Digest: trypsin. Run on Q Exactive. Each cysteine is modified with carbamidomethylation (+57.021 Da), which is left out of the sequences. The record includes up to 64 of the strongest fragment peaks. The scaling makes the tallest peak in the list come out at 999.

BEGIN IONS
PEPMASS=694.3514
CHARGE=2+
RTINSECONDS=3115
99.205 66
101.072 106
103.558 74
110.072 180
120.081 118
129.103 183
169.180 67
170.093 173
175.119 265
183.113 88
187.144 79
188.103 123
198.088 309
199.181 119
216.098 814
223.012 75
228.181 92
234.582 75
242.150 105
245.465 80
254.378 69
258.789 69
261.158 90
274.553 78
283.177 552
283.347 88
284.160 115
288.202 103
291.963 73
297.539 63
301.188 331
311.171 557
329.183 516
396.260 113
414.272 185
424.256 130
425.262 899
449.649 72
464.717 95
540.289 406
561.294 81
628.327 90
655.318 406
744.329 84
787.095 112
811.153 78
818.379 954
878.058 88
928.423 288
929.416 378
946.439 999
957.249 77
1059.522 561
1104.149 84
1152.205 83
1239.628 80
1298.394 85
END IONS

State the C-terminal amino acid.
R, arginine.

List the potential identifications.
GGTLIQYDDHLR (confident)

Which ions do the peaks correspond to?
* 101.072 = Q immonium
* 110.072 = H immonium
* 175.119 = y1
* 188.103 = a3
* 198.088 = b3-H2O
* 216.098 = b3
* 242.150 = IQ internal
* 288.202 = y2
* 301.188 = a4
* 311.171 = b4-H2O
* 329.183 = b4
* 424.256 = b5-H2O
* 425.262 = y3
* 464.717 = y7-H2O^2+
* 540.289 = y4
* 628.327 = y10-H2O^2+
* 655.318 = y5
* 818.379 = y6
* 928.423 = y7-H2O
* 929.416 = y7-NH3
* 946.439 = y7
* 1059.522 = y8

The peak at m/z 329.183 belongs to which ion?
Ion: b4. m/z: 329.183. Corresponds to the first 4 residues (GGTL), charge 1+.

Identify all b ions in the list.
b3 and b4.